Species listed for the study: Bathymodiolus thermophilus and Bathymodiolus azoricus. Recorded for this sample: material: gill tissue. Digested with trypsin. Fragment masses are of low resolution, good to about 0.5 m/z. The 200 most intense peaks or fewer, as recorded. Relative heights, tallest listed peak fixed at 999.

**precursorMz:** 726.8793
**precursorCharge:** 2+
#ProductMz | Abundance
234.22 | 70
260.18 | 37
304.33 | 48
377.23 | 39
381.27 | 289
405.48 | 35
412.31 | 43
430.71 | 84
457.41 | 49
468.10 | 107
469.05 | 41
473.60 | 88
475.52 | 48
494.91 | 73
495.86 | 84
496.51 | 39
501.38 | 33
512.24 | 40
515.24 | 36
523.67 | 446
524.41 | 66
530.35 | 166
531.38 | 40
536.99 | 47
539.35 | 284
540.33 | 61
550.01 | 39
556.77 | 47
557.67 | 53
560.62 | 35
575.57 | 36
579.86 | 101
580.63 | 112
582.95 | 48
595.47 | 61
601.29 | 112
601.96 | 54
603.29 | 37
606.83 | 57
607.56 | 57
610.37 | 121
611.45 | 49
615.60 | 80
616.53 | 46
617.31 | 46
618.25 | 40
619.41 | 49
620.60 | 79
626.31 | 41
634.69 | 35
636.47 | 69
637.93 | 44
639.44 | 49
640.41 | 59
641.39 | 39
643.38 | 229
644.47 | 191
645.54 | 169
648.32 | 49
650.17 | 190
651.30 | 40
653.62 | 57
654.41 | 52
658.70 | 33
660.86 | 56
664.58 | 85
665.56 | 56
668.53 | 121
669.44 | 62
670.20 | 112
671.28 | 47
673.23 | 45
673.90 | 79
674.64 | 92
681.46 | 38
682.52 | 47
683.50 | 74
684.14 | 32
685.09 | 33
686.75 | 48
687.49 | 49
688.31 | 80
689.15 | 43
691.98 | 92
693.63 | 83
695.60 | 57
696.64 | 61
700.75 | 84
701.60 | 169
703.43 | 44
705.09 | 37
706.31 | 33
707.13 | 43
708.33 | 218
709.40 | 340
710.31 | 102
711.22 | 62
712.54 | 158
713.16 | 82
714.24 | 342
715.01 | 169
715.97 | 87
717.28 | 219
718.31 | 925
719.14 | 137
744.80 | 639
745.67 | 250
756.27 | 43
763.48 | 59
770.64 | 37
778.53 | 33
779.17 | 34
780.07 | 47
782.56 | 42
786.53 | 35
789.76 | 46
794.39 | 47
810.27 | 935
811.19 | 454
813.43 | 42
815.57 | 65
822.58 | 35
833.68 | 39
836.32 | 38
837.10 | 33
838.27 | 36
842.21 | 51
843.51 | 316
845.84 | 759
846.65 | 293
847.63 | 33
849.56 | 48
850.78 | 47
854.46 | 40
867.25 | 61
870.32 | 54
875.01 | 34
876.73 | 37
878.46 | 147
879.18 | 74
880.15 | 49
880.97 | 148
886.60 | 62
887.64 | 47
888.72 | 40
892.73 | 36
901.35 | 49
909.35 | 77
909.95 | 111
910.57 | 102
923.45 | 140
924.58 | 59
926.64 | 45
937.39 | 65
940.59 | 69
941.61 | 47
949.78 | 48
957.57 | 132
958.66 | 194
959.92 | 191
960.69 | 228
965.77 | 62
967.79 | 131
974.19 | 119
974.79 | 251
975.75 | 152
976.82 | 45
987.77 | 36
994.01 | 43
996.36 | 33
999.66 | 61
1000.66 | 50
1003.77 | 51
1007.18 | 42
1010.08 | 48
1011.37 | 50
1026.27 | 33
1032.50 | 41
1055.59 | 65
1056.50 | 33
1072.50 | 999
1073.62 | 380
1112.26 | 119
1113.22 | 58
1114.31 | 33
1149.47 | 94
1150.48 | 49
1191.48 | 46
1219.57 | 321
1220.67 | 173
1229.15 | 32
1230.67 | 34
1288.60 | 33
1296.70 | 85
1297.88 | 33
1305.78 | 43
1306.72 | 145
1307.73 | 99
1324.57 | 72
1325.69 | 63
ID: RFPELSLNDFSK
Probability correct: 99%
Modified residues: none
Elemental formula: C66H101N17O20
Monoisotopic mass: 1451.7409 Da
Mass error: +2.2 ppm
Explained intensity: 26%
Bond coverage: 9 of 11
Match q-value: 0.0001
Observed mass: 1451.744 Da
Order taken from the database: P3-E4, S6-L7
Peak labels: y2 234.22, y3 381.27, y5 610.37, y7 810.27, y8 923.45, y10 1149.47, y11 1296.70, b4 530.35, b5 643.38, b7 843.51, b8 957.57, b9 1072.50, b10 1219.57, b11 1306.72, b4-H2O 512.24, b5-NH3 626.31, b11-H2O 1288.60, b4 13C 531.38, y5 13C 611.45, y7 13C 811.19, y8 13C 924.58, b9 13C 1073.62, y10 13C 1150.48, b10 13C 1220.67, y11 13C 1297.88, b11 13C 1307.73